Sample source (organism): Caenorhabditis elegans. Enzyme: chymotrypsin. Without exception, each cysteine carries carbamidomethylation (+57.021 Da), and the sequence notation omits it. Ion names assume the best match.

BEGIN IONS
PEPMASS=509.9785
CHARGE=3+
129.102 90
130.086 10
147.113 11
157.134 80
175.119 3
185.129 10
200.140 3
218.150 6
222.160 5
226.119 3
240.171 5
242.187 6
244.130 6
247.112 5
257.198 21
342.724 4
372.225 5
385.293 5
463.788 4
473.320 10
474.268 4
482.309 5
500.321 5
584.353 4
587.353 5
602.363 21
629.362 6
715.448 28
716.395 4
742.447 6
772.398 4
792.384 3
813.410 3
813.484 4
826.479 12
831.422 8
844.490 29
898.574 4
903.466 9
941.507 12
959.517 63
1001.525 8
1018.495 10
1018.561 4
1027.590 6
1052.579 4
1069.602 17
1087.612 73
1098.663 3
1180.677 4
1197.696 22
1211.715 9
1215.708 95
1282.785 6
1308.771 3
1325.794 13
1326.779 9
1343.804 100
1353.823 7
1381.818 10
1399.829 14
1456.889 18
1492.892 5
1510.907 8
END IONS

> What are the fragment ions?
147.113 y1; 218.150 y2; 473.320 y4; 602.363 y5; 715.448 y6; 844.490 y7; 959.517 y8; 1087.612 y9; 1215.708 y10; 1343.804 y11; 1456.889 y12; 185.129 b2; 342.724 b6++; 813.484 b7; 463.788 b8++; 1211.715 b10; 1381.818 b12; 129.102 y1-H2O; 130.086 y1-NH3; 200.140 y2-H2O; 584.353 y5-H2O; 826.479 y7-H2O; 941.507 y8-H2O; 1069.602 y9-H2O; 1197.696 y10-H2O; 1325.794 y11-H2O; 1326.779 y11-NH3; 157.134 a2; 1353.823 a12; 242.187 IK internal; 244.130 KD internal; 257.198 KK internal; 372.225 KKD internal; 385.293 KKK internal; 500.321 KKKD internal

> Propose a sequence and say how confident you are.
AIKKKDELERVAK [very high, 99%]

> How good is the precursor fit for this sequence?
The error is -0.5 ppm relative to the theoretical m/z of 509.9788.

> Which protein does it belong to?
Small ribosomal subunit protein uS7 (rps-5, P49041), residues 195 to 207.